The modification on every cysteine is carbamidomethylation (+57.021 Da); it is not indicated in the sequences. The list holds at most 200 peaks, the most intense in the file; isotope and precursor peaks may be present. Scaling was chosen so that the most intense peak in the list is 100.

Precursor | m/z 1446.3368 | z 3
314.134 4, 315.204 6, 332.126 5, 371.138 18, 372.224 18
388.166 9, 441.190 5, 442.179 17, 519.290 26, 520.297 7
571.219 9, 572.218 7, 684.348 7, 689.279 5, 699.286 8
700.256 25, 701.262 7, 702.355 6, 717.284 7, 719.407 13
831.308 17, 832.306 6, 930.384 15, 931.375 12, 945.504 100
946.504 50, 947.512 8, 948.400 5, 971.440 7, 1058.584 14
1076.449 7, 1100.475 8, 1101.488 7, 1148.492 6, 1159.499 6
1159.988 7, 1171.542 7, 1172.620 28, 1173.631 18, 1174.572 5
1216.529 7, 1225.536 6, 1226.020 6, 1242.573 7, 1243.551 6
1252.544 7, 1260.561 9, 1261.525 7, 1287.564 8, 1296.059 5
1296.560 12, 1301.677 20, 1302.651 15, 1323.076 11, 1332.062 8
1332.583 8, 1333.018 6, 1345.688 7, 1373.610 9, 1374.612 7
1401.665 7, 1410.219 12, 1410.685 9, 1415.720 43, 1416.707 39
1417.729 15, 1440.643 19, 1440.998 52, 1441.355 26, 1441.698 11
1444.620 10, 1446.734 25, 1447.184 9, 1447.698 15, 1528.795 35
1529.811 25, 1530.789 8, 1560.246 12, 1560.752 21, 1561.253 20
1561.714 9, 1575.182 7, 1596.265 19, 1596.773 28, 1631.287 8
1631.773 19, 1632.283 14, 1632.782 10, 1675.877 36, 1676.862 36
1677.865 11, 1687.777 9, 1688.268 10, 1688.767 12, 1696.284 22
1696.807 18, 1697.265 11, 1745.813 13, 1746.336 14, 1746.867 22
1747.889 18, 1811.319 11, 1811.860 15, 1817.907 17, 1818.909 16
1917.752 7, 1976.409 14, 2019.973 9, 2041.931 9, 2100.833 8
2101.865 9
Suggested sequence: QQMAEEMVEAAGEDERELAAEMAAAFLNENLPESIFGAPK 0.90
Formula: C185H290N48O66S3
Backbone bonds with an ion: 18 of 39
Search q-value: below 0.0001
Protein match: Splicing factor 3B subunit 3 (Sf3b3, G3HAF4)
Position in protein: 817-856
Organism: Cricetulus griseus
Order not fixed by the main ion series: Q1-M3, A4-E6, M7-E9, G12-E21, M22-A23, P32-E33, S34-I35, A38-K40
Matched peaks: 314.134 internal PES, 315.204 y3, 332.126 internal MAE, 371.138 b3-NH3, 372.224 y4, 388.166 b3, 441.190 b4-H2O, 442.179 b4-NH3, 519.290 y5, 520.297 y5 13C, 571.219 b5-NH3, 572.218 b5-NH3 13C, 699.286 b6-H2O, 700.256 b6-NH3, 701.262 b6-NH3 13C, 717.284 b6, 719.407 y7, 831.308 b7-NH3, 832.306 b7-NH3 13C, 930.384 b8-NH3, 945.504 y9, 946.504 y9 13C, 947.512 y9 13C2, 1058.584 y10, 1076.449 b9, 1159.499 b21(2+), 1172.620 y11, 1173.631 y11 13C, 1216.529 b22-NH3(2+), 1260.561 b23(2+), 1287.564 b24-NH3(2+), 1296.059 b24(2+), 1296.560 b24(2+) 13C, 1301.677 y12, 1323.076 b25-NH3(2+), 1415.720 y13, 1440.643 precursor-NH3(3+), 1528.795 y14, 1529.811 y14 13C, 1560.246 y29(2+), 1560.752 y29(2+) 13C, 1561.253 y29(2+) 13C2, 1631.287 y31(2+), 1675.877 y15, 1687.777 b31-H2O(2+), 1688.268 b31-H2O(2+) 13C, 1688.767 b31-H2O(2+) 13C2

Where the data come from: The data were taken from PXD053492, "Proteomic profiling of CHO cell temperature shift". The sample was obtained from Cricetulus griseus. Experimental condition: strain: CHO-K1 (monoclonal antibody producing); material: cells; medium: SFM-II; treatment: 37 °C (no shift). Proteins were proteolysed with trypsin. Spectra were recorded on Orbitrap Eclipse using HCD fragmentation.